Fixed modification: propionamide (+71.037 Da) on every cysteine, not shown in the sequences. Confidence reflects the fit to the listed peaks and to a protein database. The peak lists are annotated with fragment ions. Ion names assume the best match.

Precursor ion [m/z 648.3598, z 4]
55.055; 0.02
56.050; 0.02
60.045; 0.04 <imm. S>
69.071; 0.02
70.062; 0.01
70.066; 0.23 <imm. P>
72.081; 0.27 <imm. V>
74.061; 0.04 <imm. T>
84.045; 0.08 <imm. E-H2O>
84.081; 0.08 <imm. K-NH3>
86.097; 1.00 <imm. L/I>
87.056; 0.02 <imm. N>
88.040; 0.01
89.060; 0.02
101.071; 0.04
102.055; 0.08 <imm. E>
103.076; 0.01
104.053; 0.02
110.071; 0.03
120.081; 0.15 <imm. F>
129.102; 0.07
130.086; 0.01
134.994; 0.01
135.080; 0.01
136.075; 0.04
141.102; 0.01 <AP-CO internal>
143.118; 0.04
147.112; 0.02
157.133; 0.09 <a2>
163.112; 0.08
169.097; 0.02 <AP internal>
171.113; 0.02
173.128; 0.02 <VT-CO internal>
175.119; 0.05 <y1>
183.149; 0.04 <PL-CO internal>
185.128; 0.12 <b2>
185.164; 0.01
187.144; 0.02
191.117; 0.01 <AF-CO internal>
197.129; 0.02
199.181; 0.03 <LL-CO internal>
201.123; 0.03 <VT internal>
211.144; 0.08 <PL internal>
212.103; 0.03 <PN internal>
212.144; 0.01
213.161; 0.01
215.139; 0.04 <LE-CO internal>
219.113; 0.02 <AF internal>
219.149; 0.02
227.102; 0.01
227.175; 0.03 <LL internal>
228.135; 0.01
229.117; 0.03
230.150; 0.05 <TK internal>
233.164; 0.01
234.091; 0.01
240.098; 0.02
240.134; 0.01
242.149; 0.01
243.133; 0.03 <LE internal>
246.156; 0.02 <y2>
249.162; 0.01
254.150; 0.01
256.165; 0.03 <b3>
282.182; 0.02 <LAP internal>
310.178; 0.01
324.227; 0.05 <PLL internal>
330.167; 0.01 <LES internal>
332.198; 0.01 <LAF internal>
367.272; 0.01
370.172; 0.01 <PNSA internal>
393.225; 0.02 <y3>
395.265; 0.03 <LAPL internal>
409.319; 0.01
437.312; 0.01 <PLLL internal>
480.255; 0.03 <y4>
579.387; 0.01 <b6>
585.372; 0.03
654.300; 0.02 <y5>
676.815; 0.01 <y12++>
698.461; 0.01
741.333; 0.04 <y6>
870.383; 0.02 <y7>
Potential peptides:
1. ALAPLLLAFVTKPNSALESCSFAR (prob. 90%)
Formula: C118H192N30O33S | Mass error: +4.3 ppm | Explained intensity: 79% | Cleavages seen: 11 of 23 | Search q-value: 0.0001

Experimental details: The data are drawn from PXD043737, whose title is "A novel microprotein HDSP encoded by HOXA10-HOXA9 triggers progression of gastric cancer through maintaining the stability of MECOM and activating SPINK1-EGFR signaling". The biological source of the sample is Homo sapiens. Digest: trypsin. Precursors were fragmented using HCD; instrument: Q Exactive HF.